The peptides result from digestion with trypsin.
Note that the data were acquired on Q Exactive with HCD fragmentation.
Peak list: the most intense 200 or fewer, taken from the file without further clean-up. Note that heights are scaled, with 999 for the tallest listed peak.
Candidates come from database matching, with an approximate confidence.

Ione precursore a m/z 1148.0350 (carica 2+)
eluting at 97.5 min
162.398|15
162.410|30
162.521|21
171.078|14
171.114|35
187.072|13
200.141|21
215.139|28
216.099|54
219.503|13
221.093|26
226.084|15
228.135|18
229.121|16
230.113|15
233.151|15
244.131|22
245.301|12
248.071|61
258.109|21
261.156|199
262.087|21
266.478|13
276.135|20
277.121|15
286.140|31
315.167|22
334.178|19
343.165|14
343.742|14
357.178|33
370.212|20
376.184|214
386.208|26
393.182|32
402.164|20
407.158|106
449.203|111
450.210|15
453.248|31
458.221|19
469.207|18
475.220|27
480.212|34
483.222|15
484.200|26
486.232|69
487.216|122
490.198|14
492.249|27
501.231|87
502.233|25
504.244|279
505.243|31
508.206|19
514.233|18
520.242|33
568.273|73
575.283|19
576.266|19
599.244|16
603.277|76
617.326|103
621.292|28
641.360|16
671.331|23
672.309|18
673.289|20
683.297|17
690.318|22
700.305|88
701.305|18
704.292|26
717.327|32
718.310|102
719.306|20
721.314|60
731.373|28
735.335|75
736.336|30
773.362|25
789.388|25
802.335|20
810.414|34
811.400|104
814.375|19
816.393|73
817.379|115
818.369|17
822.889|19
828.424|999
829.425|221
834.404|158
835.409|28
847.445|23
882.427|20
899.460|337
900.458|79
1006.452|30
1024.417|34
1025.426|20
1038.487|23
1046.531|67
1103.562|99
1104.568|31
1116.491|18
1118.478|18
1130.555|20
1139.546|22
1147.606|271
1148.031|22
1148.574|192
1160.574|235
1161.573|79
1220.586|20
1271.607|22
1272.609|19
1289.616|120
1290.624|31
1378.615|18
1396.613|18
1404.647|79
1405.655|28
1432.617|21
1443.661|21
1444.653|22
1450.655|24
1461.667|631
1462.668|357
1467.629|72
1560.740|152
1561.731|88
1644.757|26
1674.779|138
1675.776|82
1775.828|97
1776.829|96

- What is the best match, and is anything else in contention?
  YGIDATNVGDEGGFAPNIQDNK (0.99)

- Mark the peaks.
  261.156: y2 | 376.184: y3 | 504.244: y4 | 617.326: y5 | 731.373: y6 | 828.424: y7 | 899.460: y8 | 1046.531: y9 | 1103.562: y10 | 1160.574: y11 | 1289.616: y12 | 1404.647: y13 | 1461.667: y14 | 1560.740: y15 | 1674.779: y16 | 1775.828: y17 | 221.093: b2 | 334.178: b3 | 449.203: b4 | 520.242: b5 | 621.292: b6 | 735.335: b7 | 834.404: b8 | 1006.452: b10 | 1396.613: b14 | 244.131: y2-NH3 | 486.232: y4-H2O | 487.216: y4-NH3 | 810.414: y7-H2O | 811.400: y7-NH3 | 882.427: y8-NH3 | 1271.607: y12-H2O | 1443.661: y14-H2O | 1444.653: y14-NH3 | 603.277: b6-H2O | 717.327: b7-H2O | 718.310: b7-NH3 | 816.393: b8-H2O | 817.379: b8-NH3 | 1118.478: b11-NH3 | 492.249: a5 | 1148.031: parent²⁺ | 171.114: int. GI | 187.072: int. DA | 200.141: int. NI-CO | 216.099: int. TN | 228.135: int. NI | 229.121: int. ID | 276.135: int. GFA | 286.140: int. GID | 315.167: int. TNV | 357.178: int. IQD | 386.208: int. ATNV | 402.164: int. DATN | 453.248: int. PNIQ | 568.273: int. PNIQD | 450.210: b4 isotope | 505.243: y4 isotope | 736.336: b7 isotope | 829.425: y7 isotope | 835.409: b8 isotope | 900.458: y8 isotope | 1104.568: y10 isotope | 1161.573: y11 isotope | 1272.609: y12-H2O isotope | 1290.624: y12 isotope | 1405.655: y13 isotope | 1462.668: y14 isotope | 1561.731: y15 isotope | 1675.776: y16 isotope | 1776.829: y17 isotope

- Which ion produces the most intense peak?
  Peak m/z 828.424 -> y7: the last 7 residues (PNIQDNK), charge 1+.

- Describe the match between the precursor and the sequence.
  By calculation the m/z is 1148.0298, which means an error of +4.5 ppm.

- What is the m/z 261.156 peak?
  m/z 261.156: y2, the last 2 residues (NK), charge 1+.

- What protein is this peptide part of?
  Enolase (NEMVEDRAFT_v1g229475, A7S5Z0), residues 200 to 221.